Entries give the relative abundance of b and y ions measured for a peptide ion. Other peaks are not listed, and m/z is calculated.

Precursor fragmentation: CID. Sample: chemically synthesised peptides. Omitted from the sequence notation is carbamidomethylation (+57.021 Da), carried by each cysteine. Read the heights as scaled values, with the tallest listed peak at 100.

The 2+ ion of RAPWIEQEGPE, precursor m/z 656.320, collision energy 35
• 228.146 (12) "b2"
• 245.113 (41) "y2"
• 302.135 (27) "y3"
• 325.198 (2) "b3"
• 377.206 (1) "b6 2+"
• 431.177 (17) "y4"
• 441.235 (4) "b7 2+"
• 505.756 (3) "b8 2+"
• 511.278 (32) "b4"
• 534.267 (12) "b9 2+"
• 559.236 (29) "y5"
• 582.793 (22) "b10 2+"
• 624.362 (100) "b5"
• 688.278 (39) "y6"
• 753.404 (48) "b6"
• 801.362 (26) "y7"
• 881.463 (44) "b7"
• 987.442 (2) "y8"
• 1010.505 (58) "b8"
• 1067.527 (79) "b9"
• 1084.495 (41) "y9"
• 1164.580 (3) "b10"

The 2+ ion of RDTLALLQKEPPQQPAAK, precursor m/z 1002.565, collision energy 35
• 386.240 (11) "y4"
• 514.298 (5) "y5"
• 611.333 (1) "y11 2+"
• 642.357 (1) "y6"
• 667.875 (1) "y12 2+"
• 724.417 (1) "y13 2+"
• 739.410 (7) "y7"
• 759.936 (4) "y14 2+"
• 816.478 (2) "y15 2+"
• 836.462 (100) "y8"
• 858.476 (1) "b15 2+"
• 867.001 (34) "y16 2+"
• 911.531 (2) "b8"
• 924.515 (62) "y17 2+"
• 929.513 (4) "b17 2+"
• 965.505 (6) "y9"
• 1093.600 (7) "y10"
• 1168.668 (29) "b10"
• 1221.659 (6) "y11"
• 1265.721 (2) "b11"
• 1334.743 (6) "y12"
• 1447.827 (5) "y13"
• 1490.833 (2) "b13"
• 1518.864 (2) "y14"
• 1618.891 (5) "b14"

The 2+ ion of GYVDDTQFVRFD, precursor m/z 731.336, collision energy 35
• 281.113 (7) "y2"
• 320.160 (2) "b3"
• 435.187 (7) "b4"
• 437.214 (72) "y3"
• 456.732 (2) "y7 2+"
• 514.246 (2) "y8 2+"
• 536.283 (23) "y4"
• 550.214 (11) "b5"
• 571.759 (2) "y9 2+"
• 591.283 (28) "b10 2+"
• 621.293 (3) "y10 2+"
• 651.262 (11) "b6"
• 664.817 (50) "b11 2+"
• 683.351 (32) "y5"
• 702.825 (100) "y11 2+"
• 779.321 (7) "b7"
• 811.410 (14) "y6"
• 912.457 (15) "y7"
• 926.389 (13) "b8"
• 1025.457 (34) "b9"
• 1027.484 (14) "y8"
• 1142.511 (11) "y9"
• 1181.559 (19) "b10"

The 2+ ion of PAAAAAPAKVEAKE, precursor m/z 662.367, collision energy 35
• 240.134 (14) "b3"
• 276.155 (4) "y2"
• 311.171 (19) "b4"
• 347.193 (13) "y3"
• 382.208 (31) "b5"
• 424.753 (11) "b10 2+"
• 436.248 (3) "y8 2+"
• 453.246 (47) "b6"
• 471.766 (2) "y9 2+"
• 476.235 (6) "y4"
• 507.285 (3) "y10 2+"
• 524.793 (5) "b12 2+"
• 542.803 (13) "y11 2+"
• 550.298 (2) "b7"
• 575.304 (6) "y5"
• 578.322 (12) "y12 2+"
• 588.840 (66) "b13 2+"
• 613.841 (6) "y13 2+"
• 621.336 (4) "b8"
• 703.398 (3) "y6"
• 749.430 (3) "b9"
• 774.436 (3) "y7"
• 848.499 (10) "b10"
• 871.488 (100) "y8"
• 942.525 (38) "y9"
• 977.541 (39) "b11"
• 1013.563 (26) "y10"
• 1048.579 (31) "b12"
• 1084.600 (8) "y11"
• 1155.637 (6) "y12"

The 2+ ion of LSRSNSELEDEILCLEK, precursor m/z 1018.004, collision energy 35
• 357.224 (5) "b3"
• 389.239 (12) "y3"
• 549.270 (28) "y4"
• 558.299 (7) "b5"
• 566.267 (2) "b10 2+"
• 574.779 (2) "y9 2+"
• 630.789 (14) "b11 2+"
• 645.331 (9) "b6"
• 662.354 (30) "y5"
• 687.331 (9) "b12 2+"
• 739.358 (9) "y12 2+"
• 743.873 (5) "b13 2+"
• 774.374 (28) "b7"
• 775.438 (37) "y6"
• 796.380 (7) "y13 2+"
• 823.888 (7) "b14 2+"
• 839.896 (12) "y14 2+"
• 880.430 (5) "b15 2+"
• 887.458 (26) "b8"
• 904.481 (60) "y7"
• 917.946 (16) "y15 2+"
• 944.951 (33) "b16 2+"
• 961.462 (19) "y16 2+"
• 1131.528 (100) "b10"
• 1148.550 (19) "y9"
• 1260.570 (51) "b11"
• 1261.634 (33) "y10"
• 1373.654 (49) "b12"
• 1390.677 (7) "y11"
• 1477.709 (7) "y12"
• 1486.738 (65) "b13"
• 1591.752 (5) "y13"
• 1646.769 (30) "b14"
• 1678.784 (9) "y14"
• 1759.853 (16) "b15"
• 1888.896 (23) "b16"